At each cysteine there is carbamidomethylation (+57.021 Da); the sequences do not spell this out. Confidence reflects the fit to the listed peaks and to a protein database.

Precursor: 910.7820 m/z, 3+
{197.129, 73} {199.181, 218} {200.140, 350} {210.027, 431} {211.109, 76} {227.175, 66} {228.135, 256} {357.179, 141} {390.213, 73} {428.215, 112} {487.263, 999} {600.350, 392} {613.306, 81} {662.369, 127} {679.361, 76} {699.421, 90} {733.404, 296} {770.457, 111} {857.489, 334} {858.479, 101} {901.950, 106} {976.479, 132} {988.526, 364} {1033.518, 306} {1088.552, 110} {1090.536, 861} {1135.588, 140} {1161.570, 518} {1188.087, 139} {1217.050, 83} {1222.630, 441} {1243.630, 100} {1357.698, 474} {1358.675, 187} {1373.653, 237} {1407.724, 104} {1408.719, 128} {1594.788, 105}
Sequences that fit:
- NLEAQGVTWKDMPVAGGGGEAAMTALR	0.90
Modified residues: none
Formula: C116H188N34O38S2
Explained intensity: 47%
Cleavages seen: 11 of 26
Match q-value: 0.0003
Peak annotations:
* 197.129 = int. PV
* 200.140 = a2
* 211.109 = b2-NH3
* 228.135 = b2
* 357.179 = b3
* 428.215 = b4
* 613.306 = b6
* 662.369 = y6
* 679.361 = y15²⁺
* 733.404 = y7
* 976.479 = y10
* 1033.518 = y11
* 1090.536 = y12
* 1161.570 = y13
* 1243.630 = y14-NH3
* 1357.698 = y15
* 1373.653 = b12
Looks chimeric with: LIGEGQSFMSAVLPAGSR [z=2] - b2 227.175, y4 390.213, y5 487.263, y6 600.350, y7 699.421, y8 770.457, y9 857.489, y10 988.526, y12 1222.630

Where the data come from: Peptides were generated by digestion with trypsin. Which instrument? Q Exactive.